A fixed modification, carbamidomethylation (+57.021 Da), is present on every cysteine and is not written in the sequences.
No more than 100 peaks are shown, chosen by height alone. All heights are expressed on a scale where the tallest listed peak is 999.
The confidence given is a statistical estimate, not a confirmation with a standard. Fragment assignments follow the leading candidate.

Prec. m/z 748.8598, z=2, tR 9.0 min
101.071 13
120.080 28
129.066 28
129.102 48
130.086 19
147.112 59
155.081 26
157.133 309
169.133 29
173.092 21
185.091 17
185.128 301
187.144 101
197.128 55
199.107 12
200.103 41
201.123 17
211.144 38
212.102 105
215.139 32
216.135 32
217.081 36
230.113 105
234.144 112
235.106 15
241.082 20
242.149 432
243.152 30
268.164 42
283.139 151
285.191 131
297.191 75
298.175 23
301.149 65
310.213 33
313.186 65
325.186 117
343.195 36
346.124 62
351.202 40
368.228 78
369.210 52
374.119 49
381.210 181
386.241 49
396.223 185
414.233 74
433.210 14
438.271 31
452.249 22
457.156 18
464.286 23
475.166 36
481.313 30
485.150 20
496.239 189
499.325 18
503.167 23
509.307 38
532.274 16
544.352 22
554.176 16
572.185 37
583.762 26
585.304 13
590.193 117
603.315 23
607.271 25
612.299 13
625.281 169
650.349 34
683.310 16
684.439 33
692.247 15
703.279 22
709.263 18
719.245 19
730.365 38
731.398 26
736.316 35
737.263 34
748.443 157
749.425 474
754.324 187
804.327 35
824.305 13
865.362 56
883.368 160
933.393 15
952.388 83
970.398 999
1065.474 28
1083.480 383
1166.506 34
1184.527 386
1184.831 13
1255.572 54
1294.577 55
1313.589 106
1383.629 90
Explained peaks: 101.071 int AG-CO | 120.080 F immonium | 129.066 int AG | 129.102 y1-H2O | 130.086 y1-NH3 | 147.112 y1 | 155.081 int AT-H2O | 157.133 a2 | 173.092 int AT | 185.128 b2 | 187.144 int TI-CO | 197.128 int TI-H2O | 200.103 int AGA | 201.123 int IS | 212.102 int GAT-H2O | 215.139 int TI | 216.135 y2-H2O | 217.081 int SE | 230.113 int GAT | 234.144 y2 | 235.106 int FS | 242.149 b3 | 243.152 b3 iso1 | 285.191 a4 | 301.149 int AGAT | 313.186 b4 | 343.195 int GATI | 346.124 int SEE | 374.119 int EED | 381.210 y3 | 386.241 a5 | 396.223 b5-H2O | 414.233 b5 | 475.166 int SEEE | 496.239 y4 | 509.307 b6-H2O | 583.762 y10-H2O++ | 607.271 y5-H2O | 625.281 y5 | 683.310 y13-H2O++ | 736.316 y6-H2O | 754.324 y6 | 865.362 y7-H2O | 883.368 y7 | 952.388 y8-H2O | 970.398 y8 | 1065.474 y9-H2O | 1083.480 y9 | 1184.527 y10 | 1255.572 y11 | 1294.577 y12-H2O | 1383.629 y13
Sequences that fit:
1. LAGATISEEEDFSK: 99%
Mods: none
Chemical formula: C64H101N15O26
Matched intensity: 72%
Cleavages seen: 13 of 13
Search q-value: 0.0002
Order taken from the database: none

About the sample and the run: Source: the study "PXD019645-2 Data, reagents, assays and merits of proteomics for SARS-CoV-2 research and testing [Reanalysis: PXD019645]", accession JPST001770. Digestion of the proteins employed trypsin. MS/MS acquired on Orbitrap Fusion Lumos.